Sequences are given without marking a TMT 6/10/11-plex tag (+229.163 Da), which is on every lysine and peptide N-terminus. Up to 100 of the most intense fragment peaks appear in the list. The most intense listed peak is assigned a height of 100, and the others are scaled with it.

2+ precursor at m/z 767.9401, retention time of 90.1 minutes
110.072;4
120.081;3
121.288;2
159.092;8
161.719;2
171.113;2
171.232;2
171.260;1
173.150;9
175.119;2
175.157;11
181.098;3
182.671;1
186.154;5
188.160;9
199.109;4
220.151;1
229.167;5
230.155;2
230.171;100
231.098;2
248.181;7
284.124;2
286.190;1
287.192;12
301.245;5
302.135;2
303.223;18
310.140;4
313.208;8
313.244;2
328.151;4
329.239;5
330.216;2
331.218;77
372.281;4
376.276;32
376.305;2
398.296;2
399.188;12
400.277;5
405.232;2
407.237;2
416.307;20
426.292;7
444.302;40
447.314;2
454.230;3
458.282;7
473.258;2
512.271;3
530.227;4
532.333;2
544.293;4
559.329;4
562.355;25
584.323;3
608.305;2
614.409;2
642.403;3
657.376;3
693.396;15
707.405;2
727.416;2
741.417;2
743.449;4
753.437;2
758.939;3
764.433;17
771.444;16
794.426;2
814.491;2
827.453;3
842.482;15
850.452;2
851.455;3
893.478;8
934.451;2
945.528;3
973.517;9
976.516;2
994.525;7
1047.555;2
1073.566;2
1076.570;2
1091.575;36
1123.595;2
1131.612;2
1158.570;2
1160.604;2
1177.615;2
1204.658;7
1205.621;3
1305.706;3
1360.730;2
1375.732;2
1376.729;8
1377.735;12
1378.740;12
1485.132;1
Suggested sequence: TLPTEAMWK
Confidence: 0.99
Mass error: +1.7 ppm | Cleavages seen: 8 of 8 | Protein match: U3 small nucleolar RNA-associated protein 6 homolog (UTP6, Q9NYH9) | Organism: Homo sapiens | Observed mass: 1533.866 Da | Stretches of unproven order: none
Identified fragments: {"376.276": "y1", "562.355": "y2", "693.396": "y3", "764.433": "y4", "893.478": "y5", "994.525": "y6", "1091.575": "y7", "1204.658": "y8", "331.218": "b1", "444.302": "b2", "642.403": "b4", "771.444": "b5", "842.482": "b6", "973.517": "b7", "976.516": "y6-H2O", "1073.566": "y7-H2O", "426.292": "b2-H2O", "753.437": "b5-H2O", "303.223": "a1", "416.307": "a2", "614.409": "a4", "743.449": "a5", "814.491": "a6", "945.528": "a7", "758.939": "prec-H2O 2+", "171.113": "internal PT-CO", "181.098": "internal PT-H2O", "199.109": "internal PT", "231.098": "internal TE", "284.124": "internal TEA-H2O", "302.135": "internal TEA", "310.140": "internal PTE-H2O", "328.151": "internal PTE", "399.188": "internal PTEA", "530.227": "internal PTEAM", "159.092": "imm. W", "230.171": "tag ion"}

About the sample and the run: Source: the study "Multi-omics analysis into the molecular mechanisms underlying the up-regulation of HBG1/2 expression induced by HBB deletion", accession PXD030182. Source organism: Homo sapiens. Sample details: strain: HUDEP2; material: cells; mixed conditions: wild type and HBB knockout. Proteins were cut into peptides with trypsin. Recorded with HCD fragmentation (instrument: LTQ Orbitrap).